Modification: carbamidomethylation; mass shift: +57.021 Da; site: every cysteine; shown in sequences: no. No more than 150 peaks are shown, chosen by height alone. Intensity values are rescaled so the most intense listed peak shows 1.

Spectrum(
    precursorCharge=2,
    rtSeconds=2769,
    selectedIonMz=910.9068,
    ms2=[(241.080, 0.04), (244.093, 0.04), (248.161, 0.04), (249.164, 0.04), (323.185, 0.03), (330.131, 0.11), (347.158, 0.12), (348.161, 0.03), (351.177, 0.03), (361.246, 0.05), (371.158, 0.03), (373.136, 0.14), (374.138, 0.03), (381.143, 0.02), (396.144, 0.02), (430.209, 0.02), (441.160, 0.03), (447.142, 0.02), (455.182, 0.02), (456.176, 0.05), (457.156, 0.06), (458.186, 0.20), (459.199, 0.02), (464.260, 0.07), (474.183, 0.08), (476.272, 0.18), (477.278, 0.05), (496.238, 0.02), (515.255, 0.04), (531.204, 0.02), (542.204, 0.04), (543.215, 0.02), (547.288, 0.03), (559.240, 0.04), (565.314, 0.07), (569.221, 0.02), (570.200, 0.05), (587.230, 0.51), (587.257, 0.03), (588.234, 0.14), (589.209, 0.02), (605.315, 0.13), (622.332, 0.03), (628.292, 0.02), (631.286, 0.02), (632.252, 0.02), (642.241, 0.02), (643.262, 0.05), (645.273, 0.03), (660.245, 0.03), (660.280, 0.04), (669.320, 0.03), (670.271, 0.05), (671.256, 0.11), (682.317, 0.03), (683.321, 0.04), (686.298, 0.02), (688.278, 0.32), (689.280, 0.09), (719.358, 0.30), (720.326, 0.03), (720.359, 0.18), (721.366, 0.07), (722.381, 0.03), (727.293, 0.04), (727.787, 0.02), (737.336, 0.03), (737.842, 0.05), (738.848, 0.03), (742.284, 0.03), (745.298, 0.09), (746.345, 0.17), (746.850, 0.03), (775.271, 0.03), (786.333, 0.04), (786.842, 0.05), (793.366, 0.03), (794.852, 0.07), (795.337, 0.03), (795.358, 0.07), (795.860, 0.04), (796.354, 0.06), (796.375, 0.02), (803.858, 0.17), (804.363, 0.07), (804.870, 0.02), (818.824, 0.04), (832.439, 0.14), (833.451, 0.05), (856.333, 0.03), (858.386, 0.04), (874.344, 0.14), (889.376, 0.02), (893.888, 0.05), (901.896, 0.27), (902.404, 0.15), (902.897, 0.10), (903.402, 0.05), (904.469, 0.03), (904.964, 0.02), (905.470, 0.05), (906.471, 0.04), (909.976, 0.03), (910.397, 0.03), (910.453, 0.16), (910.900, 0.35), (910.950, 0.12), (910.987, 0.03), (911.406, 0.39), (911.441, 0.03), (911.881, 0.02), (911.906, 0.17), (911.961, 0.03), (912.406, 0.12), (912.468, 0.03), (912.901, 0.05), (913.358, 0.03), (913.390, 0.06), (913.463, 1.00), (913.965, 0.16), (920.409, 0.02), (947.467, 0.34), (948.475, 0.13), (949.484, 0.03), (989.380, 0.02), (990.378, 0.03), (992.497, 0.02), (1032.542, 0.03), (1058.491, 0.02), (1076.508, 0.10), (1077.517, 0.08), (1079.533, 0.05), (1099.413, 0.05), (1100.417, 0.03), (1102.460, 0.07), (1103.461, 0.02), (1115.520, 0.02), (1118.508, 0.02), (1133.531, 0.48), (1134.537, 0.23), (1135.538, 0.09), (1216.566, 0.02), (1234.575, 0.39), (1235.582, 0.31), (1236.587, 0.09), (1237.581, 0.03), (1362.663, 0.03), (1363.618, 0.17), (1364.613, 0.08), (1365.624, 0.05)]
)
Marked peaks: none made
Proposed sequence: not identified
Measured neutral mass: 1819.799 Da

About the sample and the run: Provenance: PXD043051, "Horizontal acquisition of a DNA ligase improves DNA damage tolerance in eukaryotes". Sample from Adineta vaga. Recorded for this sample: material: whole animal soluble protein extract. Protein digestion was performed with trypsin. Acquisition instrument: timsTOF Pro.